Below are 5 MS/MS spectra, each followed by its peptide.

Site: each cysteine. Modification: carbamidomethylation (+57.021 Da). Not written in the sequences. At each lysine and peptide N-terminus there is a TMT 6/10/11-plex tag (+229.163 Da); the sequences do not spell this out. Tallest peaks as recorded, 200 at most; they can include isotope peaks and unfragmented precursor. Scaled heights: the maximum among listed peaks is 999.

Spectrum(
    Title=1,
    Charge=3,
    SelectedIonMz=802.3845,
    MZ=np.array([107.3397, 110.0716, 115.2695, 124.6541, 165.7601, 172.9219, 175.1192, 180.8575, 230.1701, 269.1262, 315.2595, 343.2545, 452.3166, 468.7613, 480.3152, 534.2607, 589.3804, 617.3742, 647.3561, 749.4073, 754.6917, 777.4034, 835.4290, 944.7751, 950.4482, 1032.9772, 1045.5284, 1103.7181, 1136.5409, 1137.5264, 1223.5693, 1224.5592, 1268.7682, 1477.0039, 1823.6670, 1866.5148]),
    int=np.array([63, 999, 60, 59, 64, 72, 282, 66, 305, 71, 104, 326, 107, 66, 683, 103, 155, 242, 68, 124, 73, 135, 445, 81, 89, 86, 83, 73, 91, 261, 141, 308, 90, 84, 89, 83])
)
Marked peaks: 175.1192 -> y1 +R; 534.2607 -> y5; 647.3561 -> y6 +I; 835.4290 -> y8 +ST; 950.4482 -> y9 +D; 1136.5409 -> y10 +W; 1223.5693 -> y11 +S; 343.2545 -> b1 +L; 480.3152 -> b2 +H; 617.3742 -> b3 +H; 777.4034 -> b4 +C; 1045.5284 -> b7 +PGN; 315.2595 -> a1; 452.3166 -> a2; 589.3804 -> a3; 749.4073 -> a4; 269.1262 -> int PGN; 110.0716 -> imm. H; 230.1701 -> tag ion
Top candidate: LHHCPGNHSWDSTISGSQR
How sure: 99%

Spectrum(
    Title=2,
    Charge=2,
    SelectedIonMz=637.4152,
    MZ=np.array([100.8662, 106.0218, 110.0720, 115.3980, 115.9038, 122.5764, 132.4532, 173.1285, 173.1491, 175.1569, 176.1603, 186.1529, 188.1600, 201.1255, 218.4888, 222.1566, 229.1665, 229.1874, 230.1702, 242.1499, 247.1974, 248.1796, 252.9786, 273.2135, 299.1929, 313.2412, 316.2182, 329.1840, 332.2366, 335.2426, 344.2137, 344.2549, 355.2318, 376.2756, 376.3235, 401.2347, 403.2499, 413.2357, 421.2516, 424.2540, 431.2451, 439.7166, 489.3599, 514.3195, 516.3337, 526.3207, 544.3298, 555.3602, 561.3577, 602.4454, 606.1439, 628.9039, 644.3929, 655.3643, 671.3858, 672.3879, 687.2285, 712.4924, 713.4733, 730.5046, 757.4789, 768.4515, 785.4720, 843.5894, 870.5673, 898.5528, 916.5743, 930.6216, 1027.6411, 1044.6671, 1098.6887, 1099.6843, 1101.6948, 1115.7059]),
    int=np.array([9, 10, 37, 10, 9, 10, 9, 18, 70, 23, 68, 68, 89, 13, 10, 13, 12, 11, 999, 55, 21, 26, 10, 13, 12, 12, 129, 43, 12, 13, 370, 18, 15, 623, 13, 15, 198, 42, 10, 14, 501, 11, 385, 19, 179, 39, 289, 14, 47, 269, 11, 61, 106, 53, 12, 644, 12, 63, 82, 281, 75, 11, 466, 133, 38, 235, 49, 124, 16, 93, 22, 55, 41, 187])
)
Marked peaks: 376.2756 -> y1 +K; 489.3599 -> y2 +L; 602.4454 -> y3 +L; 730.5046 -> y4 +Q; 843.5894 -> y5 +I; 930.6216 -> y6 +S; 344.2137 -> b1 +N; 431.2451 -> b2 +S; 544.3298 -> b3 +I; 672.3879 -> b4 +Q; 785.4720 -> b5 +L; 898.5528 -> b6 +L; 712.4924 -> y4-H2O; 713.4733 -> y4-NH3; 413.2357 -> b2-H2O; 526.3207 -> b3-H2O; 655.3643 -> b4-NH3; 768.4515 -> b5-NH3; 316.2182 -> a1; 403.2499 -> a2; 516.3337 -> a3; 644.3929 -> a4; 757.4789 -> a5; 870.5673 -> a6; 628.9039 -> prec-NH3^2+; 173.1285 -> int SI-CO; 201.1255 -> int SI; 242.1499 -> int IQ; 329.1840 -> int SIQ; 355.2318 -> int IQL; 230.1702 -> tag ion
Top candidate: NSIQLLK
How sure: 99%

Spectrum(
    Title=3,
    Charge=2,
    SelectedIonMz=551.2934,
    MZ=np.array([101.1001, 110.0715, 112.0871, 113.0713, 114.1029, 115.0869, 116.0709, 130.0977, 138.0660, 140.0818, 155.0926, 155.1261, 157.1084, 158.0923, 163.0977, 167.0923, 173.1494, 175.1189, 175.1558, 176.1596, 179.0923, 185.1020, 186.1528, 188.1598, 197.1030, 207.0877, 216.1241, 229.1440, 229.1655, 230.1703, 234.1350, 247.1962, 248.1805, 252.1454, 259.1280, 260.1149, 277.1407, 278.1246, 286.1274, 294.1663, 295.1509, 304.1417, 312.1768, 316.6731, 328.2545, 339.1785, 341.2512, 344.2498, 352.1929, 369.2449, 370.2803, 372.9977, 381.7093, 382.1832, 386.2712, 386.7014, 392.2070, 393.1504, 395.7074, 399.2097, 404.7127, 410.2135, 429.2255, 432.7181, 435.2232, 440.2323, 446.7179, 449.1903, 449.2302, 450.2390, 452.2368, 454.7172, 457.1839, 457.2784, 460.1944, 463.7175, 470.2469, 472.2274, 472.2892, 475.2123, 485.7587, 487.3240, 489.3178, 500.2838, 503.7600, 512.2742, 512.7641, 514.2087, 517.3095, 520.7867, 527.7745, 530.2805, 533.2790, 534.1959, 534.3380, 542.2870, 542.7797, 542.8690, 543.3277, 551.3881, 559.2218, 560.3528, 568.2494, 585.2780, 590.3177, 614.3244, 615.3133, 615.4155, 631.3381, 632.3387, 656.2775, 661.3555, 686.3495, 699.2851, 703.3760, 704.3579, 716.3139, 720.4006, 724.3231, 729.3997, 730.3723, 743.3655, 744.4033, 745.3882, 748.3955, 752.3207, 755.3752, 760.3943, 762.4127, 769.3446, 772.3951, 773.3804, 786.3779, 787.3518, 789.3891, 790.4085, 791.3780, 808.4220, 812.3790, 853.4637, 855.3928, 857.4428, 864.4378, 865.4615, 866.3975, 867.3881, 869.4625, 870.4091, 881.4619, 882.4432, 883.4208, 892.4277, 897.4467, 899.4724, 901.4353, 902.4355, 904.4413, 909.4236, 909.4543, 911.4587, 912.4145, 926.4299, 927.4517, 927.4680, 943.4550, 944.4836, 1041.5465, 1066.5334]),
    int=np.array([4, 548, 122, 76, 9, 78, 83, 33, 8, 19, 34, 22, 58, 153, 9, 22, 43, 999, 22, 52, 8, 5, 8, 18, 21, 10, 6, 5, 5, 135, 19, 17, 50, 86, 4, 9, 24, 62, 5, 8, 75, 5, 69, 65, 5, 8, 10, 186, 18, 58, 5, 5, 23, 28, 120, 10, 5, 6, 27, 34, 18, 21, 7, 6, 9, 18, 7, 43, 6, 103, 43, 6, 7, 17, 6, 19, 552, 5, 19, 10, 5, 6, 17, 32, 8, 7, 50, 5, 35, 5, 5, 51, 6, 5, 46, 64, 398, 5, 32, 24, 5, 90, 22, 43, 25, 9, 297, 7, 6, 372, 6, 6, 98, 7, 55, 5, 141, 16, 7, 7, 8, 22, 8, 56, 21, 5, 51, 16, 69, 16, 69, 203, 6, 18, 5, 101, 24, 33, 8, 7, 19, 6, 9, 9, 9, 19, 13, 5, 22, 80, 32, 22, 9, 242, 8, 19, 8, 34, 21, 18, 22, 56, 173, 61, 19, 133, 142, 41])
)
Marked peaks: 175.1189 -> y1 +R; 312.1768 -> y2 +H; 399.2097 -> y3 +S; 470.2469 -> y4 +A; 585.2780 -> y5 +D; 716.3139 -> y6 +M; 386.2712 -> b1 +R; 517.3095 -> b2 +M; 632.3387 -> b3 +D; 703.3760 -> b4 +A; 352.1929 -> b4^2+; 790.4085 -> b5 +S; 395.7074 -> b5^2+; 927.4680 -> b6 +H; 157.1084 -> y1-H2O; 158.0923 -> y1-NH3; 294.1663 -> y2-H2O; 295.1509 -> y2-NH3; 382.1832 -> y3-NH3; 452.2368 -> y4-H2O; 568.2494 -> y5-NH3; 699.2851 -> y6-NH3; 500.2838 -> b2-NH3; 614.3244 -> b3-H2O; 615.3133 -> b3-NH3; 686.3495 -> b4-NH3; 772.3951 -> b5-H2O; 773.3804 -> b5-NH3; 386.7014 -> b5-H2O^2+; 909.4543 -> b6-H2O; 489.3178 -> a2; 762.4127 -> a5; 899.4724 -> a6; 542.2870 -> prec-H2O^2+; 542.7797 -> prec-NH3^2+; 110.0715 -> imm. H; 112.0871 -> imm. R-NH3; 230.1703 -> tag ion
Top candidate: RMDASHR
How sure: 99%

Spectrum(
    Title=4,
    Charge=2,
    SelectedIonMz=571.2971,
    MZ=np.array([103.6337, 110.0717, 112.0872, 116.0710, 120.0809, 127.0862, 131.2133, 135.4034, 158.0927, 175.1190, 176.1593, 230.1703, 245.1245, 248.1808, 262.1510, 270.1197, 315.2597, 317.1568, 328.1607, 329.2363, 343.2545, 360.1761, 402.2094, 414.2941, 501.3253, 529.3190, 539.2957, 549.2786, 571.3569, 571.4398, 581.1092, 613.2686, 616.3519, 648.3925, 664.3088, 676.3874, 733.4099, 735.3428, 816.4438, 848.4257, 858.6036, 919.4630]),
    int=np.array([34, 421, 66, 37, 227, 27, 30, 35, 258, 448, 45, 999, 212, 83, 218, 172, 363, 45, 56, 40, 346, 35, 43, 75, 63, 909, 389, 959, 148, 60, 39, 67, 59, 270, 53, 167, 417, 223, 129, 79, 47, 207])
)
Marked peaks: 175.1190 -> y1 +R; 262.1510 -> y2 +S; 343.2545 -> b1 +I; 414.2941 -> b2 +A; 529.3190 -> b3 +D; 676.3874 -> b4 +F; 733.4099 -> b5 +G; 158.0927 -> y1-NH3; 245.1245 -> y2-NH3; 402.2094 -> y4-CH4SO; 549.2786 -> y5-CH4SO; 664.3088 -> y6-CH4SO; 735.3428 -> y7-CH4SO; 816.4438 -> b6-CH4SO; 315.2597 -> a1; 501.3253 -> a3; 648.3925 -> a4; 539.2957 -> prec-CH4SO^2+; 112.0872 -> imm. R-NH3; 120.0809 -> imm. F; 230.1703 -> tag ion
Top candidate: IADFGM(+15.99)SR
How sure: 99%

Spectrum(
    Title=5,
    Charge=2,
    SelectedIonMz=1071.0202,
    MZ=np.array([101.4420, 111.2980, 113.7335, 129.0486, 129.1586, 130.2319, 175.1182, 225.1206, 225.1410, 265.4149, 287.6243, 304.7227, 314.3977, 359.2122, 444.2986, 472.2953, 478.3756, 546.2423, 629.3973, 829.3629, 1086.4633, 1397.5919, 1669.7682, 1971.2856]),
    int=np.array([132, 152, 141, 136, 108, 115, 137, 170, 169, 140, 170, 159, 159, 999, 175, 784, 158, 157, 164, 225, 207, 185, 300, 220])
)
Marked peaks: 175.1182 -> y1 +R; 546.2423 -> y5; 829.3629 -> y8 +GPE; 1086.4633 -> y11 +GAE; 359.2122 -> b1 +E; 472.2953 -> b2 +L; 444.2986 -> a2
Top candidate: ELPQVCVGAEGPEGPGCR
How sure: 90%

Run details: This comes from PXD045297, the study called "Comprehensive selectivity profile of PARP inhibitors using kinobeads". The sample was taken from Homo sapiens. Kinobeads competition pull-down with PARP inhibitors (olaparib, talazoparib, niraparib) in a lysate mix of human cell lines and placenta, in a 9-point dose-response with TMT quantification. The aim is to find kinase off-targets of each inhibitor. Proteolysis: trypsin.